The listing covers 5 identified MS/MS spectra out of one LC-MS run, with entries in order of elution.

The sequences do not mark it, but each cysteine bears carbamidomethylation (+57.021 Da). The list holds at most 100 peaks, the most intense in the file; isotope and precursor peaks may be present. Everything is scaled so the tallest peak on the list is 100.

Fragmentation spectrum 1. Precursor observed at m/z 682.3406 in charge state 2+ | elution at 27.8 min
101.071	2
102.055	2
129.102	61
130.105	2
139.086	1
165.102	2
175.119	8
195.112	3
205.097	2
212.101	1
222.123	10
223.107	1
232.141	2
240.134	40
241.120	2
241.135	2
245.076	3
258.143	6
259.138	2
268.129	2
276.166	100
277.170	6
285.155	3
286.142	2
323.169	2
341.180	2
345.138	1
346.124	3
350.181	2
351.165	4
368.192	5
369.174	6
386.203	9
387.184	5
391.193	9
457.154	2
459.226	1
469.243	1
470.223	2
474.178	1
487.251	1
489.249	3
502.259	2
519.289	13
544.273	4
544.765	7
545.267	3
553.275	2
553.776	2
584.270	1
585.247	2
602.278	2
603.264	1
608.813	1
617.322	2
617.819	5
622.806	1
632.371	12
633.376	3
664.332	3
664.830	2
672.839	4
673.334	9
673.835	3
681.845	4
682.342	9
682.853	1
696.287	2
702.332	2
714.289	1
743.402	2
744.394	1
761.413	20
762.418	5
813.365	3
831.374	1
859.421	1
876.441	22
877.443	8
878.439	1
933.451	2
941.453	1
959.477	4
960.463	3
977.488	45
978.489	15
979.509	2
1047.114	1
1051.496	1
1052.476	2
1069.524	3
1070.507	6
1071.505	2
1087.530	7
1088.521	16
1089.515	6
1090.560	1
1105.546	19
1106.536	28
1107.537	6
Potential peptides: {"EKQTDEIKDTR selected as M+1": "good"}
Assigned peaks: 101.07 immonium Q, 102.06 a1, 175.12 y1, 240.13 b2-18, 241.12 b2-17, 241.14 b2-18 iso1, 245.08 int(DE), 258.14 b2, 259.14 y2-17, 276.17 y2, 277.17 y2 iso1, 345.14 int(QTD), 346.12 int(TDE), 368.19 b3-18, 369.17 b3-17, 386.20 b3, 391.19 y3, 469.24 b4-18, 470.22 b4-17, 487.25 b4, 489.25 y8^2, 502.26 y4-17, 519.29 y4, 544.77 y9-17^2, 545.27 y9-17^2 iso1, 553.28 y9^2, 553.78 y9^2 iso1, 584.27 b5-18, 585.25 b5-17, 602.28 b5, 608.81 y10-17^2, 617.32 y10^2, 617.82 y10^2 iso1, 632.37 y5, 633.38 y5 iso1, 672.84 parent-18^2, 673.33 parent-17^2, 673.84 parent-17^2 iso1, 681.85 parent^2, 682.34 parent^2 iso1, 714.29 b6-17, 743.40 y6-18, 744.39 y6-17, 761.41 y6, 762.42 y6 iso1, 859.42 y7-17, 876.44 y7, 877.44 y7 iso1, 878.44 y7 iso2, 959.48 y8-18, 960.46 y8-17, 977.49 y8, 978.49 y8 iso1, 1069.52 b9-18, 1070.51 b9-17, 1071.51 b9-17 iso1, 1087.53 b9, 1088.52 y9-17, 1089.52 y9-17 iso1, 1105.55 y9

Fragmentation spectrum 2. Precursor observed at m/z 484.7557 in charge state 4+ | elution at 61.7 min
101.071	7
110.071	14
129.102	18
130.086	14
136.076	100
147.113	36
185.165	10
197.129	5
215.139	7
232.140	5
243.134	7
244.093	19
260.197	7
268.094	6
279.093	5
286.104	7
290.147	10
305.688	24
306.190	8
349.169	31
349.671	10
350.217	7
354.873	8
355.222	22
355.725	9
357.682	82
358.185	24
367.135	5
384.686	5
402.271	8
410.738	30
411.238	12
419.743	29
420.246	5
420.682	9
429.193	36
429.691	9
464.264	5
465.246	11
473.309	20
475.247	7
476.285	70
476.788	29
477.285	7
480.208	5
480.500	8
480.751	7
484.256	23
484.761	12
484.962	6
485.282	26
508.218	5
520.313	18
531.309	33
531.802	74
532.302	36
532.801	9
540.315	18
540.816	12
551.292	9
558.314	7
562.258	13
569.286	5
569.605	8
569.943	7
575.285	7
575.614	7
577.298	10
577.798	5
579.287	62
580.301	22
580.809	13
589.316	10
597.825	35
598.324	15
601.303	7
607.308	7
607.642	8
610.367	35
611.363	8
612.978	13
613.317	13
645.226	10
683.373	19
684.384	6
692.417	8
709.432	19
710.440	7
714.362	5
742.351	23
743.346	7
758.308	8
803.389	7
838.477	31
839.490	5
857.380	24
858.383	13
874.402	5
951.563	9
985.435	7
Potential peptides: {"VIHDNYDQLEVHAAAIK": "good"}
Assigned peaks: 101.07 immonium Q, 110.07 immonium H, 129.10 y1-18, 130.09 y1-17, 136.08 immonium Y, 147.11 y1, 185.17 a2, 215.14 int(LE-28), 243.13 int(LE), 244.09 int(DQ), 260.20 y2, 290.15 b5^2, 305.69 y6^2, 306.19 y6^2 iso1, 350.22 b3, 355.22 y7^2, 355.73 y7^2 iso1, 367.14 int(HDN), 402.27 y4, 410.74 y8-18^2, 411.24 y8-18^2 iso1, 419.74 y8^2, 420.25 y8^2 iso1, 420.68 b7-17^2, 429.19 b7^2, 429.69 b7^2 iso1, 465.25 b4, 473.31 y5, 476.29 y9^2, 476.79 y9^2 iso1, 477.29 y9^2 iso2, 480.50 parent-17^4, 480.75 parent-17^4 iso1, 531.31 y10-18^2, 531.80 y10-17^2, 532.30 y10-17^2 iso1, 532.80 y10-17^2 iso2, 540.32 y10^2, 540.82 y10^2 iso1, 551.29 a5, 562.26 b5-17, 575.29 y15^3, 575.61 y15^3 iso1, 579.29 b5, 589.32 y11-17^2, 597.83 y11^2, 598.32 y11^2 iso1, 610.37 y6, 612.98 y16^3, 613.32 y16^3 iso1, 709.43 y7, 710.44 y7 iso1, 714.36 a6, 742.35 b6, 803.39 b14^2, 838.48 y8, 857.38 b7, 858.38 b7 iso1, 951.56 y9, 985.44 b8

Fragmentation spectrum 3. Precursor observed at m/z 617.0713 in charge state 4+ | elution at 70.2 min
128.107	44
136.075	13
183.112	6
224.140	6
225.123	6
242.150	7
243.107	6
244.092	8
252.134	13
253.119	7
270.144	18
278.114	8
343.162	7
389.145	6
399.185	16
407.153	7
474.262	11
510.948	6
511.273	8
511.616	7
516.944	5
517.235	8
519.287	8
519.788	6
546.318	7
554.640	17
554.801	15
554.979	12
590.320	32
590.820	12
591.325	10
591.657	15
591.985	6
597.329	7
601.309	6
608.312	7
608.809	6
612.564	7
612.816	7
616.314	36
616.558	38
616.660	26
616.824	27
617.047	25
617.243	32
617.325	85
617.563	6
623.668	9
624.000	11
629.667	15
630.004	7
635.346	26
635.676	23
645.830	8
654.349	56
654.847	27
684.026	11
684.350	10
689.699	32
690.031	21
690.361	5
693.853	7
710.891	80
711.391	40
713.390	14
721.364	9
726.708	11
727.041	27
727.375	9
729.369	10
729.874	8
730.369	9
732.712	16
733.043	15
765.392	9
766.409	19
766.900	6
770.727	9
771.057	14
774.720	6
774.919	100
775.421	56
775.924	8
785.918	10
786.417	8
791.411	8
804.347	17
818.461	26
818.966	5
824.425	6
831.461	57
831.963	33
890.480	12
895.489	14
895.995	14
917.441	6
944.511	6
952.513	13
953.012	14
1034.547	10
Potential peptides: {"[Acetyl]-LNEYNQLQLQAAHAQEQIRR": "firm"}
Assigned peaks: 128.11 a1, 136.08 immonium Y, 242.15 a2, 243.11 int(NQ), 244.09 int(NE), 252.13 b2-18, 253.12 b2-17, 270.14 b2, 278.11 int(YN), 389.15 int(NEY-18), 399.19 b3, 407.15 int(NEY), 474.26 y12^3, 516.94 y13^3, 519.29 y8^2, 519.79 y8^2 iso1, 554.64 y14^3, 554.80 y9^2, 554.98 y14^3 iso1, 590.32 y10^2, 590.82 y10^2 iso1, 591.33 y10^2 iso2, 597.33 y15^3, 612.56 parent-18^4, 612.82 parent-17^4, 635.35 y16^3, 635.68 y16^3 iso1, 645.83 y11-17^2, 654.35 y11^2, 654.85 y11^2 iso1, 689.70 y17^3, 690.03 y17^3 iso1, 690.36 y17^3 iso2, 710.89 y12^2, 711.39 y12^2 iso1, 732.71 y18^3, 733.04 y18^3 iso1, 766.41 y13-17^2, 770.73 y19^3, 771.06 y19^3 iso1, 774.92 y13^2, 775.42 y13^2 iso1, 775.92 y13^2 iso2, 804.35 b6, 831.46 y14^2, 831.96 y14^2 iso1, 895.49 y15^2, 896.00 y15^2 iso1, 917.44 b7, 952.51 y16^2, 953.01 y16^2 iso1

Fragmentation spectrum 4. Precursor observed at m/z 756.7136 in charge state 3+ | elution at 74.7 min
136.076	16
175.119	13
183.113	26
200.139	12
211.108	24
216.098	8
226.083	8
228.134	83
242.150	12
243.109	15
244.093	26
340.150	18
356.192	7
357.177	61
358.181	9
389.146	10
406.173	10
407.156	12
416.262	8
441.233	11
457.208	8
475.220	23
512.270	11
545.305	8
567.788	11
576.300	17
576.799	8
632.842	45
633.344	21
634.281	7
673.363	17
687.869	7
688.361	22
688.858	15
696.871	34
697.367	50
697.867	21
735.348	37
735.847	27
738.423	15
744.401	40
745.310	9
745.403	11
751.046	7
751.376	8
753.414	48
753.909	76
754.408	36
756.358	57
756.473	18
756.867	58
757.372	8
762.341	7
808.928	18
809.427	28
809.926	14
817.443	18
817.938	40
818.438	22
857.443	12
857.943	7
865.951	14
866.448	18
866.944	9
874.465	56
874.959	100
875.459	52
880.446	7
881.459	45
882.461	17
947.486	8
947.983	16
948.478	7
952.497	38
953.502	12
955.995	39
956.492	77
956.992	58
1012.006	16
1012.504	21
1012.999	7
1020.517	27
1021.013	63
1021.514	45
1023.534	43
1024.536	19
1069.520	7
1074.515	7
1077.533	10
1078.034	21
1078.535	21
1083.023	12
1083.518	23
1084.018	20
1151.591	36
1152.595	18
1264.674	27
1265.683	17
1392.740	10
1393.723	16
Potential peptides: {"LNEYNQLQ[Deamidated]LQAAHAQEQIR": "good"}
Assigned peaks: 136.08 immonium Y, 175.12 y1, 200.14 a2, 211.11 b2-17, 216.10 int(NE-28), 226.08 int(NE-18), 228.13 b2, 242.15 int(QL), 243.11 int(NQ), 244.09 int(NE), 340.15 b3-17, 356.19 int(NQL), 357.18 b3, 358.18 b3 iso1, 389.15 int(NEY-18), 406.17 int(YNQ), 407.16 int(NEY), 416.26 y3, 441.23 y7^2, 457.21 int(AQEQ), 512.27 y9^2, 545.31 y4, 567.79 y10-17^2, 576.30 y10^2, 576.80 y10^2 iso1, 632.84 y11^2, 633.34 y11^2 iso1, 634.28 b5, 673.36 y5, 688.36 y12-18^2, 688.86 y12-18^2 iso1, 697.37 y12^2, 697.87 y12^2 iso1, 744.40 y6, 745.31 b6-17, 745.40 y6 iso1, 751.05 parent-17^3, 751.38 parent-17^3 iso1, 753.91 y13^2, 754.41 y13^2 iso1, 762.34 b6, 808.93 y14-18^2, 809.43 y14-17^2, 809.93 y14-17^2 iso1, 817.94 y14^2, 818.44 y14^2 iso1, 865.95 y15-18^2, 866.45 y15-17^2, 866.94 y15-17^2 iso1, 874.96 y15^2, 875.46 y15^2 iso1, 881.46 y7, 882.46 y7 iso1, 947.49 y16-18^2, 947.98 y16-17^2, 948.48 y16-17^2 iso1, 952.50 y8, 953.50 y8 iso1, 956.49 y16^2, 956.99 y16^2 iso1, 1012.01 y17-18^2, 1012.50 y17-18^2 iso1, 1013.00 y17-18^2 iso2, 1021.01 y17^2, 1021.51 y17^2 iso1, 1023.53 y9, 1024.54 y9 iso1, 1069.52 y18-17^2, 1078.03 y18^2, 1078.54 y18^2 iso1, 1151.59 y10, 1152.60 y10 iso1, 1264.67 y11, 1265.68 y11 iso1, 1393.72 y12

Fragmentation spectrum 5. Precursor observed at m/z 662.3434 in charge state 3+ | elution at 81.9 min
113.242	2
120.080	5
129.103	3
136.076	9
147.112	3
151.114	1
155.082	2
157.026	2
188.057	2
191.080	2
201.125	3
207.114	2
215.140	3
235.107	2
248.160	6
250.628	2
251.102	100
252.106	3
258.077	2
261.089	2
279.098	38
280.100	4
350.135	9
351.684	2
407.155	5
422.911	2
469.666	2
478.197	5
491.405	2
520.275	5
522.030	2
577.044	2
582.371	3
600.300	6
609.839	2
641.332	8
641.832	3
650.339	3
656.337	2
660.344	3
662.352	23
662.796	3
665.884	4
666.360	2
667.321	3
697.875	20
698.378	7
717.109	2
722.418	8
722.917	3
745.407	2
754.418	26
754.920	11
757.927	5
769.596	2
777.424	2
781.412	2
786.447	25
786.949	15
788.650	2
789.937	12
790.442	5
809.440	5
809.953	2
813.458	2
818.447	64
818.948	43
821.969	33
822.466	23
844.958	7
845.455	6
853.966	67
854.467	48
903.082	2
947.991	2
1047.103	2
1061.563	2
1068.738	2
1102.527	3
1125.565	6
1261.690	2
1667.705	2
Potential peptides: {"DYAGALIRPLTFM[Oxidation]GSQTK": "firm"}
Assigned peaks: 120.08 immonium F, 129.10 y1-18, 136.08 immonium Y, 147.11 y1, 207.11 int(YA-28), 215.14 int(LT), 235.11 int(YA), 248.16 y2, 251.10 a2, 252.11 a2 iso1, 261.09 b2-18, 279.10 b2, 280.10 b2 iso1, 350.14 b3, 407.16 b4, 478.20 b5, 520.28 y5, 641.33 y11^2, 641.83 y11^2 iso1, 656.34 parent-18^3, 697.88 y12^2, 698.38 y12^2 iso1, 722.42 y13-64^2, 722.92 y13-64^2 iso1, 745.41 y13-18^2, 754.42 y13^2, 754.92 y13^2 iso1, 786.45 y15-64^2, 786.95 y15-64^2 iso1, 789.94 y14^2, 790.44 y14^2 iso1, 809.44 y15-18^2, 818.45 y15^2, 818.95 y15^2 iso1, 821.97 y16-64^2, 822.47 y16-64^2 iso1, 844.96 y16-18^2, 845.46 y16-18^2 iso1, 853.97 y16^2, 854.47 y16^2 iso1, 1061.56 y10-64, 1125.57 y10

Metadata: Source species: Homo sapiens. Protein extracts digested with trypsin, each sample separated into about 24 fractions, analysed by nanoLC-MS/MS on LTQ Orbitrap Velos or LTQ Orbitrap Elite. The protein sample was treated with trypsin for digestion. Fragmentation by HCD.